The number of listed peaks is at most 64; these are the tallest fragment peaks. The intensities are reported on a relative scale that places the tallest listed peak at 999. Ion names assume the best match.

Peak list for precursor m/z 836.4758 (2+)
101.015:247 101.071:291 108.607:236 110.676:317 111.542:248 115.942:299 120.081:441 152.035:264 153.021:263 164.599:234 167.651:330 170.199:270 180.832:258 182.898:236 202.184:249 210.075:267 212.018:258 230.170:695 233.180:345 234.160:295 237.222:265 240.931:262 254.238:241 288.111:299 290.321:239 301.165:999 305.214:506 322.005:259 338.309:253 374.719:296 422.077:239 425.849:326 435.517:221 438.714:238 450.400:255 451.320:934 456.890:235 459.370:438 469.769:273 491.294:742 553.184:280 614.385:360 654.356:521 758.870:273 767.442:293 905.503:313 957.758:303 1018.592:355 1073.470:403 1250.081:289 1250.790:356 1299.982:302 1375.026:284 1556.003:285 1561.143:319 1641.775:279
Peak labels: 120.081 imm F, 305.214 cleaved tag, 451.320 y(1), 491.294 b(1), 614.385 y(2), 654.356 b(2), 767.442 b(3), 905.503 y(5), 1018.592 y(6)
Ranking:
1) (+304.21)-WYLSGFYK(+304.21) (99%)
Formula: C71[13C]14H120N12[15N]4O18
Precursor mass error: +3.2 ppm
Share of listed intensity explained: 24%
Measured neutral mass: 1670.937 Da
Order not shown by the fragments: S4-F6

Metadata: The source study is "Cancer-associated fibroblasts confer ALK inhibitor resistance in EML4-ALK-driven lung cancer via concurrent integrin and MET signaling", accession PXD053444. Species: Homo sapiens. Sample conditions: run type: fraction series; extract: whole proteome (no phospho-enrichment); tmt channels: vehicle (DMSO) or ALK inhibitor (AL1), monoculture or coculture with fibroblasts, 4 replicates each; fraction: 11. Peptides were produced with trypsin as the protease. Instrument and fragmentation method: Q Exactive, HCD.